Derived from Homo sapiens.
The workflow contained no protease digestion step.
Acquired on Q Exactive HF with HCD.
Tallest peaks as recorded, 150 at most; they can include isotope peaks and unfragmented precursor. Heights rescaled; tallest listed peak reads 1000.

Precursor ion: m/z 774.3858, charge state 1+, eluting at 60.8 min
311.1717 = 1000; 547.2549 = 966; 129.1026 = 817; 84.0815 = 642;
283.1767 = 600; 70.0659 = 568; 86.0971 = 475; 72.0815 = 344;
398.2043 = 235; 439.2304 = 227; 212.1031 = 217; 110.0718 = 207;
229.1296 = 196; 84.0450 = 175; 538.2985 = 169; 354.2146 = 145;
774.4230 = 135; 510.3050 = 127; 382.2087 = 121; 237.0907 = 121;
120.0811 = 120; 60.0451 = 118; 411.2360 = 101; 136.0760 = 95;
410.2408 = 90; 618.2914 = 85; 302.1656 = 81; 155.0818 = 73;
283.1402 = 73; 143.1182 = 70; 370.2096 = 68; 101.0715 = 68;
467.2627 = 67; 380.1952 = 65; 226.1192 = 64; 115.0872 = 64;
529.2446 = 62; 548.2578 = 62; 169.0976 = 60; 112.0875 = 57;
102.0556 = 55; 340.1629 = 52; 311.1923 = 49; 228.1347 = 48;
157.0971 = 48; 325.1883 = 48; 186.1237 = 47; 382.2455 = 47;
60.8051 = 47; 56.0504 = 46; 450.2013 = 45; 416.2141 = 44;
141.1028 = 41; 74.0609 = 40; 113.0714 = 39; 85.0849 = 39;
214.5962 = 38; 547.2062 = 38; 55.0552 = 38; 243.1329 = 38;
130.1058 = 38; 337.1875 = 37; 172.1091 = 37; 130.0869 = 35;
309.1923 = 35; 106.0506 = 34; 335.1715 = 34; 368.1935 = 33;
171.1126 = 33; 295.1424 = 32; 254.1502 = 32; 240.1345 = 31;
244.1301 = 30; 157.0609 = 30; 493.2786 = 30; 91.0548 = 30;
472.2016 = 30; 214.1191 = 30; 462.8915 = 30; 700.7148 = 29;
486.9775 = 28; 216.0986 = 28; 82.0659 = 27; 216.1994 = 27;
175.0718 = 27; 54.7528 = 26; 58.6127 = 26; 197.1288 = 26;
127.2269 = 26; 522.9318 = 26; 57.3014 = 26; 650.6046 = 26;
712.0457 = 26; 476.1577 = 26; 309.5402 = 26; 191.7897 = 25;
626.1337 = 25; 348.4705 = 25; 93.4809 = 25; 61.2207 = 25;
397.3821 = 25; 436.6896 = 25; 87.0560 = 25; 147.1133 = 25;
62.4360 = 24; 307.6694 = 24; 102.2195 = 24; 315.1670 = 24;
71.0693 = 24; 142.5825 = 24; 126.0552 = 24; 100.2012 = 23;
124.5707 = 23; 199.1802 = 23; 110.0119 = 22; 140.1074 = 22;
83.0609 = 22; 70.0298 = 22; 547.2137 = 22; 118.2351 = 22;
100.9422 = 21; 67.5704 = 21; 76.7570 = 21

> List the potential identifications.
VGAPGGVSM - 98%

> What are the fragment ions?
60.05 [S immonium]; 70.07 [P immonium]; 71.07 [P immonium M+1]; 72.08 [V immonium]; 129.10 [a2]; 130.11 [a2 M+1]; 157.10 [b2]; 212.10 [int(PGG)]; 214.12 [int(GGV)]; 226.12 [int(GAP)]; 228.13 [b3]; 237.09 [y2]; 244.13 [int(GVS)]; 283.14 [int(GAPG)]; 311.17 [int(PGGV)]; 325.19 [b4]; 354.21 [a5]; 382.21 [b5]; 398.20 [int(PGGVS)]; 411.24 [a6]; 439.23 [b6]; 450.20 [y5]; 510.31 [a7]; 529.24 [y6-H2O]; 538.30 [b7]; 547.25 [y6]; 548.26 [y6 M+1]; 618.29 [y7]